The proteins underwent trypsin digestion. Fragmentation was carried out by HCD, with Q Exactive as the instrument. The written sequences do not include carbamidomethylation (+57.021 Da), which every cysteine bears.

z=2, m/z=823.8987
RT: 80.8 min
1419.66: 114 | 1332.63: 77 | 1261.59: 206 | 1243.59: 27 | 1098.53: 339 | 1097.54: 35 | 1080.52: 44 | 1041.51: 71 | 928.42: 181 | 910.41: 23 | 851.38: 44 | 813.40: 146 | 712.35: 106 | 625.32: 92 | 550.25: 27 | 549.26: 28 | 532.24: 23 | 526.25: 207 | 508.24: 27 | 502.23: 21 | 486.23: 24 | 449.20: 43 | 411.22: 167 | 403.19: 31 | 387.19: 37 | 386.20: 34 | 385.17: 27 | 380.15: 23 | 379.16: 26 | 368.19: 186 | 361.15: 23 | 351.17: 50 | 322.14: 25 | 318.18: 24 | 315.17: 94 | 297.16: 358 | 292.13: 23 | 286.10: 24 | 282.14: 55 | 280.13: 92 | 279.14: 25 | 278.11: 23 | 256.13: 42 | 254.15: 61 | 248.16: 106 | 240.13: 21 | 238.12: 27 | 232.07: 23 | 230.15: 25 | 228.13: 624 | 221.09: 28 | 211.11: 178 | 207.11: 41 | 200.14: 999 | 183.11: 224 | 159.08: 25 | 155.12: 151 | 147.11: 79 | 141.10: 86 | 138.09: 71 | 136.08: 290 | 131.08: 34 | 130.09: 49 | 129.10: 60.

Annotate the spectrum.
| m/z | ion |
|---|---|
| 129.10 | y1-H2O |
| 130.09 | y1-NH3 |
| 131.08 | int SA-CO |
| 136.08 | immonium Y |
| 147.11 | y1 |
| 159.08 | int SA |
| 200.14 | a2 |
| 211.11 | b2-NH3 |
| 221.09 | int YG |
| 228.13 | b2 |
| 230.15 | y2-H2O |
| 248.16 | y2 |
| 292.13 | int AYG |
| 297.16 | b3-H2O |
| 315.17 | b3 |
| 322.14 | int SAY |
| 368.19 | b4-H2O |
| 379.16 | int SAYG |
| 380.15 | int DYT |
| 386.20 | b4 |
| 387.19 | int GLN[Deamidated]T |
| 403.19 | int N[Deamidated]TSV |
| 411.22 | y3 |
| 449.20 | int YGLN[Deamidated] |
| 508.24 | y4-H2O |
| 526.25 | y4 |
| 532.24 | b5-NH3 |
| 549.26 | b5 |
| 625.32 | y5 |
| 712.35 | y6 |
| 813.40 | y7 |
| 910.41 | y8-H2O |
| 928.42 | y8 |
| 1041.51 | y9 |
| 1080.52 | y10-H2O |
| 1098.53 | y10 |
| 1243.59 | y11-H2O |
| 1261.59 | y11 |
| 1332.63 | y12 |
| 1419.66 | y13 |

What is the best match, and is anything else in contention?
NLSAYGLN[Deamidated]TSVDYTK
Assignment confidence: 0.99

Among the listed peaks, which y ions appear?
y1, y2, y3, y4, y5, y6, y7, y8, y9, y10, y11, y12 and y13.

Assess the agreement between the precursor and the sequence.
Calculated m/z 823.8990 implies an error of -0.4 ppm.

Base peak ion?
The ion at m/z 200.14 is a2, corresponding to the first 2 residues (NL), charge 1+, minus CO.

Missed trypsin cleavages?
No missed cleavages.